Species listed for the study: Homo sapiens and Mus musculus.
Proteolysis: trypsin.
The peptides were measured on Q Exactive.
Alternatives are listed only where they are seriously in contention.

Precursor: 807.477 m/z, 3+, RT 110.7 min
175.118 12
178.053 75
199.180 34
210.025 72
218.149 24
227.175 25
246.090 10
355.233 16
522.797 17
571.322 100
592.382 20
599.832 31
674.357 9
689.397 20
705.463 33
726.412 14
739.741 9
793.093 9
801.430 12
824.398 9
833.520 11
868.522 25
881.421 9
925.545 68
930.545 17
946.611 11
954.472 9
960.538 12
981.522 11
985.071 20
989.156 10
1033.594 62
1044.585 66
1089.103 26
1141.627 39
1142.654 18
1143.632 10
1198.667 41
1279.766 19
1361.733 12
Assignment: LLQPPKGVLLYGPPGC(+57.02)GKTLIAK
Certainty: high
Mods: carbamidomethylation on C16
Calculated monoisotopic mass: 2419.4025 Da
Neutral mass: 2419.409 Da
Order taken from the database: P5-V8, P14-I21, A22-K23
What each peak is:
199.180  a2+
218.149  y2+
227.175  b2+
355.233  b3+
522.797  y10++
571.322  y11++
592.382  PPKGVL internal
599.832  y12++
689.397  y20+++
833.520  b8+
946.611  b9+
985.071  y19++
1033.594  y20++
1044.585  y10+
1089.103  y21-NH3++
1141.627  y11+
1198.667  y12+
1279.766  b12+
1361.733  y13+